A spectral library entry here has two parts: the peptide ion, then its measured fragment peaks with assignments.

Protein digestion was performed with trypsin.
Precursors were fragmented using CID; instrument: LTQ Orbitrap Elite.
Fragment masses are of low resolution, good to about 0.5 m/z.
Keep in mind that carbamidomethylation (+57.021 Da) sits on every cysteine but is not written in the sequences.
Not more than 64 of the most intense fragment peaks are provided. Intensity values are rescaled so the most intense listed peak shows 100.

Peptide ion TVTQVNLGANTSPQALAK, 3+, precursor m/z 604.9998
173.14 3 a2
201.04 9 b2
218.21 4 y2
399.48 4
407.81 3
434.11 2
447.28 2
456.15 7
456.81 5
484.91 4
492.37 3
511.50 3
520.14 5
520.78 3
526.41 7
529.36 12 b5 or y11++
530.40 3
532.44 47
533.19 3
541.49 9 b11-H2O++
550.27 14 b11++
551.00 5
556.31 3
565.48 4
570.28 2
571.34 3
572.84 5
575.14 3
576.07 10
577.03 4
578.48 2
627.47 29 y6
628.55 5 y6 isotope
633.83 7
634.52 4
643.14 7
674.92 3
683.60 8 y14-H2O++
697.58 2
714.47 19 y7
715.53 6 y7 isotope
738.69 5
747.43 4
756.60 4
780.25 4
781.20 4
789.26 14
790.02 3
795.60 4
796.70 3
798.18 100 b16++ or y16-H2O++
799.01 6
806.98 7 y16++
807.59 5
813.62 3 b8
815.60 7 y8
834.23 5
867.51 2
884.56 4 b9
899.49 4
911.70 5
912.65 3
929.63 5 y9
1039.72 2
Estimated probability: 99%

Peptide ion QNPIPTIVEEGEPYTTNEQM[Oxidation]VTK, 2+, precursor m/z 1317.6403
436.27 13 b4-NH3
453.28 10 b4
522.38 9 a5
540.21 15
616.36 10
621.44 11
651.32 10 b6
669.31 18
726.43 10
729.38 26
730.45 8
747.43 10 b7-NH3
764.40 12 b7
801.38 8
837.47 11
846.37 10 b8-NH3
855.42 38
856.45 10
863.48 10 b8
865.55 12 y7
902.53 9
966.43 19 y8
1003.57 10
1059.54 9
1065.52 31
1067.50 26 y9
1068.43 12 y9 isotope
1080.72 9
1082.82 17
1091.75 100 y19++
1103.60 9 b10-H2O
1104.53 12 b10-NH3
1121.71 14 b10
1165.34 8
1187.98 21
1196.82 50 y21++
1203.88 10
1246.71 14
1254.12 14
1263.55 87
1264.71 32
1276.62 45
1277.25 69
1278.41 9
1285.84 28
1289.71 14 b12-H2O
1327.62 70 y11
1328.76 51 y11 isotope
1329.80 18
1438.82 8
1449.77 15
1456.62 18 y12
1513.68 66 y13
1514.76 41 y13 isotope
1624.78 11 y14-H2O
1642.75 28 y14
1643.77 24 y14 isotope
1707.91 10
1771.74 55 y15
1772.90 30 y15 isotope
1870.85 50 y16
1871.83 32 y16 isotope
1872.78 12
1984.00 11 y17
Estimated probability: 99%

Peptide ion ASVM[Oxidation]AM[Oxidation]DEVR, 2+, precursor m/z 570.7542
166.13 4
175.21 8 y1
240.10 13 b3-H2O
247.17 3
274.12 16 y2
288.59 2
290.08 2
344.01 14
345.15 3
387.14 10 b4-H2O
403.22 11 y3
404.23 2 y3 isotope
405.23 17 b4
406.29 2 b4 isotope
410.49 6
412.23 2
415.23 3
442.17 38 y7++
442.77 12
458.25 4 b5-H2O
459.64 6
476.30 6 b5
480.36 3
482.95 3
486.81 3
491.79 100 y8++
496.45 3
497.20 3
500.10 3
503.16 5
506.90 6
508.29 8
518.31 22 y4
519.31 5 y4 isotope
521.09 3
526.45 7
529.89 25
531.80 4
535.13 17 y9++
535.81 7
538.85 57
540.30 23
543.25 4
605.13 6
606.42 3
623.30 3 b6
665.32 30 y5
666.38 9 y5 isotope
672.41 4
673.53 2
719.64 3
736.34 74 y6
737.33 23 y6 isotope
738.21 3
806.34 3
819.43 8
849.38 3 b8-H2O
867.44 4 b8
883.39 50 y7
884.40 14 y7 isotope
948.49 3 b9-H2O
966.45 5 b9
982.55 3 y8
1079.69 5
Estimated probability: 99%